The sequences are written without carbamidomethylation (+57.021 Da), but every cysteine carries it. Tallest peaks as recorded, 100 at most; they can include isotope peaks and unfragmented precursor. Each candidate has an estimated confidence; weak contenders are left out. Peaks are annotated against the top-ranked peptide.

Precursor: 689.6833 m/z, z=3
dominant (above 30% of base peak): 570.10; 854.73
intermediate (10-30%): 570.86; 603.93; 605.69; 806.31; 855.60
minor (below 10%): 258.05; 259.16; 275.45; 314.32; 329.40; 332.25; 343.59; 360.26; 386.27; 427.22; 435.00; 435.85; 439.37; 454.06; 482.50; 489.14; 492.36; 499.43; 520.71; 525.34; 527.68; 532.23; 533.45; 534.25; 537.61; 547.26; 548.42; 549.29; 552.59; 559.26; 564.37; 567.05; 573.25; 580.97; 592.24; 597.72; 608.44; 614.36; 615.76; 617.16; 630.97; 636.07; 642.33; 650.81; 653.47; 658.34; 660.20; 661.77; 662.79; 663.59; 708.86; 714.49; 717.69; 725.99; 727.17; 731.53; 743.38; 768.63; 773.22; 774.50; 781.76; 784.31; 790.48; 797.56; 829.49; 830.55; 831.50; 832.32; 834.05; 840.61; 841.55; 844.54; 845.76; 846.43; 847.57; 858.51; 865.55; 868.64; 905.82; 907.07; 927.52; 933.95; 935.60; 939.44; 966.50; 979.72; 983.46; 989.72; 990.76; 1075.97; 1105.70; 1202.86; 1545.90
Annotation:
- 731.53: y7
- 868.64: y8
- 435.00: y8++
- 492.36: y9++
- 605.69: y11++
- 725.99: y13++
- 806.31: y14++
- 854.73: y15++
- 570.10: y15+++
- 603.93: y16+++
- 360.26: b3
- 617.16: b5
- 858.51: b7
- 830.55: a7
Proposed peptides:
#1 (-17.03)-QFTPCQLLIDHASSPNKK	very strong, 99%
Modifications: cyclisation to pyroglutamate on the N-terminus; Precursor error: +1.2 ppm; Explained intensity: 52%; Backbone bonds with an ion: 8 of 17; Observed mass: 2066.028 Da

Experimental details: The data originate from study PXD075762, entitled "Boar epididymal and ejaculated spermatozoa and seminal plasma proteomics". Organism: Sus scrofa domesticus. Sample details: strain: Pietrain; material: epididymal spermatozoa; health: mature fertile; fraction: gel band 18; extract: SDS extraction, SDS-PAGE in-gel tryptic digest. Digestion was done with trypsin. Which instrument and fragmentation? LTQ Orbitrap Velos and CID. Expect fragment mass errors of up to 0.5 m/z.